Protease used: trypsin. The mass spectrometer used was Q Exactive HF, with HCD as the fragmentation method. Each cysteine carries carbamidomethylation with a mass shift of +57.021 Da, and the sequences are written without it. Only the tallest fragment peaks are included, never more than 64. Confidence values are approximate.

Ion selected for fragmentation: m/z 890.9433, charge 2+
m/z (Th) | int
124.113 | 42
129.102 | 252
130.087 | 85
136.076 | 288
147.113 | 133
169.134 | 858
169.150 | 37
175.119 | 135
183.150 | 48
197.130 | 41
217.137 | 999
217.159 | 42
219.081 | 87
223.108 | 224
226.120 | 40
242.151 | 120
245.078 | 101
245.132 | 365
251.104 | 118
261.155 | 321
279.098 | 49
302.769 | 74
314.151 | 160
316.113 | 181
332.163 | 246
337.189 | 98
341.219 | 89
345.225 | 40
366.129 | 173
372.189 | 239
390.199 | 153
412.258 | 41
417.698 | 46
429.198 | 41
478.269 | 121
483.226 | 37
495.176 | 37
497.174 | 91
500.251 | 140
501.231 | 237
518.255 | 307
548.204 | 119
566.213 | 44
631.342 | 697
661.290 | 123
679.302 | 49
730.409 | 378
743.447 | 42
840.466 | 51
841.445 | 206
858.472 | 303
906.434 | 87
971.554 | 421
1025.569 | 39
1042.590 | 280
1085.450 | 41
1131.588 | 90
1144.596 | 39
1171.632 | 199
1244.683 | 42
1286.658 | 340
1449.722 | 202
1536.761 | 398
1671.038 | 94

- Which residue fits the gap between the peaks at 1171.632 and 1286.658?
  The spacing of 115.026 matches aspartate (D), whose residue mass is 115.027.

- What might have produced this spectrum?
  IMSYDEALQVLQENK [99%]

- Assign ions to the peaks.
  a2 217.137, y5 631.342, y8 971.554, y13 1536.761, y6 730.409, b2 245.132, y11 1286.658, y2 261.155, y4 518.255, y7 858.472, imm. Y 136.076, y9 1042.590, y1-H2O 129.102, b3 332.163, y3-H2O 372.189, y4-NH3 501.231, int. SY-CO 223.108, y7-NH3 841.445, y12 1449.722, y10 1171.632, int. DEA 316.113, int. SYD 366.129, b3-H2O 314.151, y3 390.199, y4-H2O 500.251, y1 147.113, int. LQ 242.151, int. SY 251.104, int. DE 245.078, int. MSYD 497.174, int. LQV 341.219, int. MS 219.081, y1-NH3 130.087, y7-H2O 840.466, int. YD 279.098, int. DEAL 429.198, int. ALQV 412.258, y9-NH3 1025.569, int. SYDE 495.176